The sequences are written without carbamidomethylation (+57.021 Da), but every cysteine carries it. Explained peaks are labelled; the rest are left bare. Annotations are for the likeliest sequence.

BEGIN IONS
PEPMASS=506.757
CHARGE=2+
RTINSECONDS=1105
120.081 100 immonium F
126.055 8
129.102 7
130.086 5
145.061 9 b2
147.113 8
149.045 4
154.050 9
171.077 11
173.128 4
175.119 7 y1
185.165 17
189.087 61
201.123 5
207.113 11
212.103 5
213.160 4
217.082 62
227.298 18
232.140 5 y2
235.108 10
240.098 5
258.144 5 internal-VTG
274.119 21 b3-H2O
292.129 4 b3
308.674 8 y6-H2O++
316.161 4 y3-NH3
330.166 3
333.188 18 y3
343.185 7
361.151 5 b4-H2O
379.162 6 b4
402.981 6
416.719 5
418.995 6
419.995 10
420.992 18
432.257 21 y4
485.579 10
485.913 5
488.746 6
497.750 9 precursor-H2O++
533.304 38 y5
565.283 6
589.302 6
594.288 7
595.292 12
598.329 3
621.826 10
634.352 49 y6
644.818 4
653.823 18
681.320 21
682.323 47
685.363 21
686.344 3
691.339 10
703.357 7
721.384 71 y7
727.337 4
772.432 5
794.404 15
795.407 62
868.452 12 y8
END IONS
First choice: GSFSTTVTGR, secure
Modified residues: none; Chemical formula: C42H69N13O16; Share of listed intensity explained: 40%; Backbone bonds with an ion: 8 of 9; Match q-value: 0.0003; Protein: Apolipoprotein(a) (LPA, P08519); Organism: Homo sapiens

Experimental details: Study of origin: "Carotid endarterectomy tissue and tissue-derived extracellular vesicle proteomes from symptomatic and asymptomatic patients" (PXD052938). The sample analysed here came from Homo sapiens. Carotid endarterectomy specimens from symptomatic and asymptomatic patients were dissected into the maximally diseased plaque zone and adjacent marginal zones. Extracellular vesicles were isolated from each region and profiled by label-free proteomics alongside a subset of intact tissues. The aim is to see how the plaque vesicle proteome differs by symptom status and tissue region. Enzyme: trypsin. Acquisition details: instrument Orbitrap Exploris 480, fragmentation HCD.